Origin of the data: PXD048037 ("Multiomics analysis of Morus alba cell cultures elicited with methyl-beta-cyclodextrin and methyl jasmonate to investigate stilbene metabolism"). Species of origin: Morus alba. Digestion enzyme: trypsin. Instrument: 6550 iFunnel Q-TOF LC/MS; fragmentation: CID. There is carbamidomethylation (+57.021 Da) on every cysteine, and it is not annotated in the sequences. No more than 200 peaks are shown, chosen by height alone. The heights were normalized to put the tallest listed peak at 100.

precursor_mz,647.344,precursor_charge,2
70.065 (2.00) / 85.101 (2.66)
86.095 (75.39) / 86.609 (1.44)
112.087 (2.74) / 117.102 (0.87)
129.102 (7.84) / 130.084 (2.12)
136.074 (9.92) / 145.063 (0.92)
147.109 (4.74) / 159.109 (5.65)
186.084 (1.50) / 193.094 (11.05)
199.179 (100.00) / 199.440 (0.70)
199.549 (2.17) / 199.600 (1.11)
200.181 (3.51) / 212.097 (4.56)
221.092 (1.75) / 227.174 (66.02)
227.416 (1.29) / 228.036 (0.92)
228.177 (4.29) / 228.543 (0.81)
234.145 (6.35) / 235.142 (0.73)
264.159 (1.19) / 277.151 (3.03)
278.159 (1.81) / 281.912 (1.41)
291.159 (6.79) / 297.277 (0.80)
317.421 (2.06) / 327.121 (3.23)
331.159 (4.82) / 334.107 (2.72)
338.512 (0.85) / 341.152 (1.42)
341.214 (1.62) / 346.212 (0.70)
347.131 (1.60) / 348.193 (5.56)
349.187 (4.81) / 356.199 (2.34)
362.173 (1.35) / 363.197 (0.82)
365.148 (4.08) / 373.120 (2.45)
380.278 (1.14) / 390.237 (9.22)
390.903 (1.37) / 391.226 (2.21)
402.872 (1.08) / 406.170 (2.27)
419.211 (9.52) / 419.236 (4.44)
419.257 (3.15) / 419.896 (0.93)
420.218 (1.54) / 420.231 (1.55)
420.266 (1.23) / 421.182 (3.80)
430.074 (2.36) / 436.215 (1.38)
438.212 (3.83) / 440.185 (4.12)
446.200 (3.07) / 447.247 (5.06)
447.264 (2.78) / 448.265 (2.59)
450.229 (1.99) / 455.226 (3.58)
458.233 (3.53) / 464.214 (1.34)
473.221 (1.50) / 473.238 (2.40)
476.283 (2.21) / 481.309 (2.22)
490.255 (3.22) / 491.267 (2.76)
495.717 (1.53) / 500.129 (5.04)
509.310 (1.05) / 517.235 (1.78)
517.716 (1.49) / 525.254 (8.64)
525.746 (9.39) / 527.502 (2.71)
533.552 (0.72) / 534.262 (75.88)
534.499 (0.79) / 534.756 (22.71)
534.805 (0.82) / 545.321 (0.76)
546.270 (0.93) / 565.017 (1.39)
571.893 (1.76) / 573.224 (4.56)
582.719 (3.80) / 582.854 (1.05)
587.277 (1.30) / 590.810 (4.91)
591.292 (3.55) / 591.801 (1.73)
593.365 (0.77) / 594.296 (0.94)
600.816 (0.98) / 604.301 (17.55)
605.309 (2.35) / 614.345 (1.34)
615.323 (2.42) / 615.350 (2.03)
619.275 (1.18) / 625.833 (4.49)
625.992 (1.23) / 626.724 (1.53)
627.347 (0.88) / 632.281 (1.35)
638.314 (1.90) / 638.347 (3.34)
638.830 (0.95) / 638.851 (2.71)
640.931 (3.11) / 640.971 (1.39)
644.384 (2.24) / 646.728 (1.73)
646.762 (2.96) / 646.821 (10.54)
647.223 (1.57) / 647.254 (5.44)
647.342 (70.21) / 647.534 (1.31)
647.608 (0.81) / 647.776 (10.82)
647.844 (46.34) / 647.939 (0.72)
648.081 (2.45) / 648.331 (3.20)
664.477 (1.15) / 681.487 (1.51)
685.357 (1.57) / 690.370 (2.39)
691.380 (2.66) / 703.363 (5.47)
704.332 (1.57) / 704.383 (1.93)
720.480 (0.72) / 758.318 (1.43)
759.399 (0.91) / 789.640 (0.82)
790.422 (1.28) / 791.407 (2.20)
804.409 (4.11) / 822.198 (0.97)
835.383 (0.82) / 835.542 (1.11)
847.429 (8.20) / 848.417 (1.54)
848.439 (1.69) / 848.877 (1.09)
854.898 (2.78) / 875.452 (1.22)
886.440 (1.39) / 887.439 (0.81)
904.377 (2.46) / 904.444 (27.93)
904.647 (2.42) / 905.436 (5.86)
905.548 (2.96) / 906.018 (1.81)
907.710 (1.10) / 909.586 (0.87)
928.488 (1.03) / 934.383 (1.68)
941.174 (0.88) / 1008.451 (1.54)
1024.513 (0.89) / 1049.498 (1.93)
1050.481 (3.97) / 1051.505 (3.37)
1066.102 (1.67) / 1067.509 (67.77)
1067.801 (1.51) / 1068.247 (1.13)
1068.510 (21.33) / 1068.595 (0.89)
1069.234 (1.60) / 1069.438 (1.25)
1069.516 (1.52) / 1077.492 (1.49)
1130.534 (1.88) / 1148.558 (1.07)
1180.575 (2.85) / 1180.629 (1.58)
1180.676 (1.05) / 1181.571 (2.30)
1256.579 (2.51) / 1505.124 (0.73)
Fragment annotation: y2 = 234.145 | y3 = 348.193 | y5 = 490.255 | y6 = 604.301 | y7 = 703.363 | y9 = 847.429 | y10 = 904.444 | y11 = 1067.509 | y11 2+ = 534.262 | y12 = 1180.575 | y12 2+ = 590.810 | b2 = 227.174 | b3 = 390.237 | b4 = 447.264 | b7 = 690.370 | b8 = 804.409 | b9 = 875.452 | y1-H2O = 129.102 | y1-NH3 = 130.084 | y3-NH3 = 331.159 | y5-NH3 = 473.238 | y6-NH3 = 587.277 | y7-H2O = 685.357 | y10-H2O = 886.440 | y11-H2O = 1049.498 | y11-NH3 = 1050.481 | y11-H2O 2+ = 525.254 | y11-NH3 2+ = 525.746 | b10-H2O = 928.488 | b12-NH3 = 1130.534 | a2 = 199.179 | p-H2O 2+ = 638.347 | p-NH3 2+ = 638.830 | p 2+ = 647.342 | int YG = 221.092 | int IY = 277.151 | immonium L/I = 86.095 | immonium Y = 136.074 | b2 isotope = 228.177 | y6 isotope = 605.309 | p-H2O 2+ isotope = 638.851 | y9 isotope = 848.439 | y10-H2O isotope = 887.439 | y11 isotope = 1068.510 | y12 isotope = 1181.571
ID: IIYGGSVNAANSK - 0.99
Modifications: none
Explained intensity: 62%
Protein: Triosephosphate isomerase, cytosolic (L484_010743, W9S728)
Protein positions: 207-219
Observed mass: 1292.673 Da